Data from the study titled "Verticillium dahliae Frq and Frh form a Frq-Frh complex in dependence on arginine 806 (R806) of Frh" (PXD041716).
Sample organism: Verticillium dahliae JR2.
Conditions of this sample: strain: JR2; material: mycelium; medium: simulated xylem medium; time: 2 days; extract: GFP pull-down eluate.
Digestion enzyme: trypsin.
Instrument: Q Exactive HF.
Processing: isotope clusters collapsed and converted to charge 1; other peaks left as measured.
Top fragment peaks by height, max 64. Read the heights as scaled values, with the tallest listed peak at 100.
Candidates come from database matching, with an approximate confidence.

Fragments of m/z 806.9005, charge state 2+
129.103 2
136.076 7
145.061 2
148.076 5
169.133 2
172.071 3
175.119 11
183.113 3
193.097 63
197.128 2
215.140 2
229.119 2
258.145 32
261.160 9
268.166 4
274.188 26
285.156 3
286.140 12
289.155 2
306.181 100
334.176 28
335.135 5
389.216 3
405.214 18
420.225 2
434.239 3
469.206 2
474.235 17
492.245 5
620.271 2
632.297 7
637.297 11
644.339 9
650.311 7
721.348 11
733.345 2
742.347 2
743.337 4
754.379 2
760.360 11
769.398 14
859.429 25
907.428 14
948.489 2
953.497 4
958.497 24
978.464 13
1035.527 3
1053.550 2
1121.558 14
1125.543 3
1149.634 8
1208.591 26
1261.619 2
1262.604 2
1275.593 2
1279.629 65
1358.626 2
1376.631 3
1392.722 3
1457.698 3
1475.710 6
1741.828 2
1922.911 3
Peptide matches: {"(cam)-YIASYVVQNEDVR": 0.80, "anything else": 0.20}
Neutral mass: 1611.786 Da
Ion assignments:
* 136.076 = immonium Y
* 175.119 = y1
* 193.097 = a1
* 274.188 = y2
* 306.181 = a2
* 334.176 = b2
* 389.216 = y3
* 405.214 = b3
* 474.235 = b4-H2O
* 492.245 = b4
* 632.297 = y5
* 637.297 = b5-H2O
* 742.347 = y6-H2O
* 743.337 = y6-NH3
* 754.379 = b6
* 760.360 = y6
* 859.429 = y7
* 958.497 = y8
* 1121.558 = y9
* 1208.591 = y10
* 1261.619 = y11-H2O
* 1262.604 = y11-NH3
* 1279.629 = y11
* 1392.722 = y12